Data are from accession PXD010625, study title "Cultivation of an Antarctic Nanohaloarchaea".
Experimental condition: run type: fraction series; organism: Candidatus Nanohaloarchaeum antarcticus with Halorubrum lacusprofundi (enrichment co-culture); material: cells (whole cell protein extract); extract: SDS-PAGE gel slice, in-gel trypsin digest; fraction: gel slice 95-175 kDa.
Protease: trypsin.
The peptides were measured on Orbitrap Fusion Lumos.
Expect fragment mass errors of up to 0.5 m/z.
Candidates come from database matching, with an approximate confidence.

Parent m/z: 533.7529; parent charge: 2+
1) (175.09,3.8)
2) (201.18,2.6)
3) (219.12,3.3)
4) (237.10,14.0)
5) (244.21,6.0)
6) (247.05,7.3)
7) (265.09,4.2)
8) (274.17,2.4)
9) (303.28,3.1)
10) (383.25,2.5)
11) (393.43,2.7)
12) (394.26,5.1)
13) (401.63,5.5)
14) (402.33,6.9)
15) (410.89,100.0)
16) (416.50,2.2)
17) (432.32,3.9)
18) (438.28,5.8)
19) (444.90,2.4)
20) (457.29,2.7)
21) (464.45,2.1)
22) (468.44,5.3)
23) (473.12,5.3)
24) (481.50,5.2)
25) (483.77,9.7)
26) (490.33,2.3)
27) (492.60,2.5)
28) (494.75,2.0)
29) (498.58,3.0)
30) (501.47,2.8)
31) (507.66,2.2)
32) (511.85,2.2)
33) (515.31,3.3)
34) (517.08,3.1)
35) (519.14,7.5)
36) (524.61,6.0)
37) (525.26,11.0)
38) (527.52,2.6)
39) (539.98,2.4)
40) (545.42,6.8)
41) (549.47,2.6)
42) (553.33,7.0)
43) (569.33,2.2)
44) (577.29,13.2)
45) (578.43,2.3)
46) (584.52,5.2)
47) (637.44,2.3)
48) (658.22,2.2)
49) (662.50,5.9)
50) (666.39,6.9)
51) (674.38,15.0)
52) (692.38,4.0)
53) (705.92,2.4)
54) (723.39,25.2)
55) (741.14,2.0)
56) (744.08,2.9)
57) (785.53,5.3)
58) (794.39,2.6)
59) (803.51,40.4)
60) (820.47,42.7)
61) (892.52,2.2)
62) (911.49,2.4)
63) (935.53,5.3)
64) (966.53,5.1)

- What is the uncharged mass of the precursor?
  1065.491 Da, found by subtracting 1.00728 from the m/z and multiplying the difference by 2.

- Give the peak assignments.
  244.21,y2 +PK
438.28,y4 +GH
553.33,y5 +D
666.39,y6 +L
723.39,y7 +G
820.47,y8 +P
410.89,y8^2+
935.53,y9 +D
247.05,b2 +MD
803.51,y8-17
383.25,b4-18
219.12,a2

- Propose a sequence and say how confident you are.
  1. MDPGLDGHPK, very strong

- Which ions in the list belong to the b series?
  b2.

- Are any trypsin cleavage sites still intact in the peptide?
  Count: 0.

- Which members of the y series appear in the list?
  y2, y4, y5, y6, y7, y8 and y9.